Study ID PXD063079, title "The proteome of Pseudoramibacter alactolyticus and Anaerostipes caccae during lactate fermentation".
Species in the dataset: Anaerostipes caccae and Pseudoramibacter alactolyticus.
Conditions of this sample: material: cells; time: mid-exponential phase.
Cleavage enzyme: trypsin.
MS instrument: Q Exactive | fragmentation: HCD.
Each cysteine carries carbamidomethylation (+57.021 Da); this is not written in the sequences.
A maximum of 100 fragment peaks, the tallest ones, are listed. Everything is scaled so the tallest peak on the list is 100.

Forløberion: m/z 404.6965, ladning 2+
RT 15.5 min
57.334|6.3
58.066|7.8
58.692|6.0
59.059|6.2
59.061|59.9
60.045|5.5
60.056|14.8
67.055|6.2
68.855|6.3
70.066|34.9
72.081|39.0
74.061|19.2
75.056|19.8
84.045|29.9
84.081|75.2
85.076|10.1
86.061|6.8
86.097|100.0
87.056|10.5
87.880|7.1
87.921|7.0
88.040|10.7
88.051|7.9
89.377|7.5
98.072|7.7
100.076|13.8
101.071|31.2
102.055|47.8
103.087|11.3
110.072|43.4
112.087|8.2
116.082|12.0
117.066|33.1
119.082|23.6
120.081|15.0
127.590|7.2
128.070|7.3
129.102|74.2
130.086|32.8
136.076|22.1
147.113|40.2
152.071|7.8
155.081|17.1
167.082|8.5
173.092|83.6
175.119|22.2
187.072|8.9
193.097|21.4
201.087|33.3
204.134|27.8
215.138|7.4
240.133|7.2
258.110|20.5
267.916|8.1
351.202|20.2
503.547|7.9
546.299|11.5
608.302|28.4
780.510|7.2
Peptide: AEGEAFGK
Confidence in the match: probable
Alternative assignments: n/a
Modifications: none
Chemical formula: C35H53N9O13
Calculated monoisotopic mass: 807.3763 Da
Precursor error: +2.7 ppm
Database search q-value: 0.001
Protein match: short-chain-enoyl-CoA hydratase (crt, B0M9N3)
Location: 74-81
Protein's organism: Anaerostipes caccae
Neutral mass: 807.378 Da
Order not shown by the fragments: A1-E2, E4-A5
Identified fragments:
mz,ion
84.045,imm(E-H2O)
84.081,imm(K-NH3)
102.055,imm(E)
120.081,imm(F)
129.102,y1-H2O
130.086,y1-NH3
147.113,y1
173.092,a2
201.087,b2
204.134,y2
258.110,b3
351.202,y3
608.302,y6